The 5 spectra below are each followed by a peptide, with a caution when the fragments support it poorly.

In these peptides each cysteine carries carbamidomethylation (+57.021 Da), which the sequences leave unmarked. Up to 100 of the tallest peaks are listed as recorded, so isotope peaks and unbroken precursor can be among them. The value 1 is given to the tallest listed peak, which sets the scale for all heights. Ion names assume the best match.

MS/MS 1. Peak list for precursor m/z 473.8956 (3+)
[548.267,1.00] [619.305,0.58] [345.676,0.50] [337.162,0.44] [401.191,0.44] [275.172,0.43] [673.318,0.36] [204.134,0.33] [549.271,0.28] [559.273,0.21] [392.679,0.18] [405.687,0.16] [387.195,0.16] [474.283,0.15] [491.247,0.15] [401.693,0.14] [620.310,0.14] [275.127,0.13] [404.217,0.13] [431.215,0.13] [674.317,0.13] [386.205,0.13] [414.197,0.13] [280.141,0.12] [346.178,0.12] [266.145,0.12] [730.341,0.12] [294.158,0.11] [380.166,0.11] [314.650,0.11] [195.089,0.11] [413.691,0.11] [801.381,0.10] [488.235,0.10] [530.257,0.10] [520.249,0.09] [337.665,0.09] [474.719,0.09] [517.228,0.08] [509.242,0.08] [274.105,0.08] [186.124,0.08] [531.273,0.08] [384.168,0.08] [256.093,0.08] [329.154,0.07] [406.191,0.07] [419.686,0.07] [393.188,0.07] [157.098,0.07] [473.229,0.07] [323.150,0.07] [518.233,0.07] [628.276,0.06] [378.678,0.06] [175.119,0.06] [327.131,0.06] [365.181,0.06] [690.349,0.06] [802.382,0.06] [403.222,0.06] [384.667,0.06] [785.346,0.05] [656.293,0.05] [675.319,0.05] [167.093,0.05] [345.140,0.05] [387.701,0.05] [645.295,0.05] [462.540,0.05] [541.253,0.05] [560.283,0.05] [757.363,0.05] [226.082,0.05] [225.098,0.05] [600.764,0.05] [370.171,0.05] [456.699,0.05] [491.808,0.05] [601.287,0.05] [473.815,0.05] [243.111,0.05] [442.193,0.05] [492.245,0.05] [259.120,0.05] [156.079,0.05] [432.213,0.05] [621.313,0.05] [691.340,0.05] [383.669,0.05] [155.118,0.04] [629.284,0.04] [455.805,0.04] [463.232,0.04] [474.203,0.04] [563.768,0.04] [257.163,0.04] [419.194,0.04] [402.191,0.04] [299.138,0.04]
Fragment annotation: 204.13 is y2; 275.17 is y3; 404.22 is y4; 491.25 is y5; 548.27 is y6; 619.31 is y7; 563.77 is y12++; 157.10 is b2; 294.16 is b3; 431.22 is b4; 488.24 is b5; 559.27 is b6; 280.14 is b6++; 673.32 is b7; 337.16 is b7++; 801.38 is b8; 401.19 is b8++; 186.12 is y2-H2O; 257.16 is y3-H2O; 386.21 is y4-H2O; 530.26 is y6-H2O; 730.34 is y8-NH3; 365.18 is y8-H2O++; 656.29 is b7-NH3; 392.68 is b8-NH3++; 628.28 is b14-H2O++; 403.22 is a4; 167.09 is internal HG-CO; 195.09 is internal HG; 243.11 is internal NQ; 256.09 is internal GSE-H2O; 274.11 is internal GSE; 275.13 is internal HH; 345.14 is internal AGSE; 380.17 is internal HGAN; 337.67 is b7++ 13C; 401.69 is b8++ 13C; 402.19 is b8++ 13C2; 549.27 is y6 13C; 620.31 is y7 13C; 621.31 is y7 13C2; 674.32 is b7 13C; 675.32 is b7 13C2; 802.38 is b8 13C
Best match: GVHHGANQAGSEAGK
Confidence in the match: 0.99

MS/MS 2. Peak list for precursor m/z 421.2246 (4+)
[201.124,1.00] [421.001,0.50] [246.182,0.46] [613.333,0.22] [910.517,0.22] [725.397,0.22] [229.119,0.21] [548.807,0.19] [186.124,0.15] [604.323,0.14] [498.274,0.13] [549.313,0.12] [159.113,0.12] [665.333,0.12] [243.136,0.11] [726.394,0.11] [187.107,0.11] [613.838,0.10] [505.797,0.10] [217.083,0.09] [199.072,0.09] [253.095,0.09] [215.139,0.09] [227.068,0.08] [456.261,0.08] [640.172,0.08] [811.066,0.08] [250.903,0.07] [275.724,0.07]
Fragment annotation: 246.18 is y2; 498.27 is y4; 725.40 is y7; 910.52 is y9; 548.81 is y11++; 613.33 is y12++; 229.12 is b2; 604.32 is y12-H2O++; 201.12 is a2; 159.11 is internal SV-CO; 186.12 is internal GK; 187.11 is internal SV; 199.07 is internal ES-H2O; 215.14 is internal LE-CO; 217.08 is internal ES; 243.14 is internal LE; 253.10 is internal HD; 549.31 is y11++ 13C; 613.84 is y12++ 13C; 726.39 is y7 13C
Best match: VEDLESVGKGAVHDVK
Confidence in the match: 0.90

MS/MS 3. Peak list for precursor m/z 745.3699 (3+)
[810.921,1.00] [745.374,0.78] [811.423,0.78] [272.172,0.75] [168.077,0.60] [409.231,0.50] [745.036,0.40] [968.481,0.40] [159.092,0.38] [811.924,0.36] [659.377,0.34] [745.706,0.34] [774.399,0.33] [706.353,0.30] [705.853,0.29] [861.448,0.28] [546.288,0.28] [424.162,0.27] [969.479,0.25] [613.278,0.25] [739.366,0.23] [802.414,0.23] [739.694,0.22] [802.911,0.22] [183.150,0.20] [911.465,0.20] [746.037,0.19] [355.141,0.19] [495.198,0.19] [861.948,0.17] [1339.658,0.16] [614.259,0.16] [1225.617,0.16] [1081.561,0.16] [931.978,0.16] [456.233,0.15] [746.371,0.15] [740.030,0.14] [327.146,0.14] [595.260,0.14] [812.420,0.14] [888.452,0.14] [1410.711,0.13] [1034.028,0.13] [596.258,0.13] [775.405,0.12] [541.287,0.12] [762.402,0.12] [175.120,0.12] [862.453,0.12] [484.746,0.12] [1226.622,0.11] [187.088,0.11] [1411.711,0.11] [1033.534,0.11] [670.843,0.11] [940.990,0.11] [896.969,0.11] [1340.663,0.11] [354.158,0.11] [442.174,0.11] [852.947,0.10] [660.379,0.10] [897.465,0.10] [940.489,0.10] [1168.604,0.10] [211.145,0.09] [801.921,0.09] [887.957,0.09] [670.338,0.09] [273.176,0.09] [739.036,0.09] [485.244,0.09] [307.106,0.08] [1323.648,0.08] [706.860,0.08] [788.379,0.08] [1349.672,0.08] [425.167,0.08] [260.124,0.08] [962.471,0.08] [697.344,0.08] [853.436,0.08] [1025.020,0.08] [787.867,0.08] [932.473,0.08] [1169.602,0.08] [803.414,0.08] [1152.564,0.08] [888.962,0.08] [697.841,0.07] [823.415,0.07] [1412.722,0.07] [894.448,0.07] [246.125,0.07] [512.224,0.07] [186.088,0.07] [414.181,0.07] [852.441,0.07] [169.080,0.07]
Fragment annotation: -
Best match: no confident match

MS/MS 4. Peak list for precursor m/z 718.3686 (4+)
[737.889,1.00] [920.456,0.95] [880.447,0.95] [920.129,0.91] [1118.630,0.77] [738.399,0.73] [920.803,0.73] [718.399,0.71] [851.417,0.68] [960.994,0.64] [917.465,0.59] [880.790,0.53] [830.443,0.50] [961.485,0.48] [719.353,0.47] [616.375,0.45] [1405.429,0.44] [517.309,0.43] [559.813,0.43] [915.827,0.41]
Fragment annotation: 517.31 is y4; 616.38 is y5; 1118.63 is y10; 559.81 is y10++; 737.89 is y13++; 830.44 is y15++; 917.47 is y17++; 960.99 is y18++; 851.42 is b7
Best match: ITQIEHEVSSSGQEVQSSAKEVTQLR
Confidence in the match: 0.90

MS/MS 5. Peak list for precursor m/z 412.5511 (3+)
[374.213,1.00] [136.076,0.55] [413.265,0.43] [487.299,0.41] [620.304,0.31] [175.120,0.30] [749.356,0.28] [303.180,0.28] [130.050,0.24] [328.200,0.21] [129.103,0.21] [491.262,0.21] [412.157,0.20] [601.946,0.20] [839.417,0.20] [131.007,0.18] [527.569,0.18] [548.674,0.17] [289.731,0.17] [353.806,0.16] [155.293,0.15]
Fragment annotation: 175.12 is y1; 303.18 is y2; 374.21 is y3; 487.30 is y4; 328.20 is b3; 491.26 is b4; 620.30 is b5; 749.36 is b6; 136.08 is imm Y
Best match: KAQYEEIAQR
Confidence in the match: 0.99

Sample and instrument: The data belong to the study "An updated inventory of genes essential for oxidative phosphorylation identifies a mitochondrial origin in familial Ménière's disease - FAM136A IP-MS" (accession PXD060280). Sample source (organism): Homo sapiens. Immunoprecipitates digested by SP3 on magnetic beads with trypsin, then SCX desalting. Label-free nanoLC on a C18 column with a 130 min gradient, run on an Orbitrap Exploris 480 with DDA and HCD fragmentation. Proteins were cut into peptides with trypsin. Instrument: Orbitrap Exploris 480; fragmentation: HCD.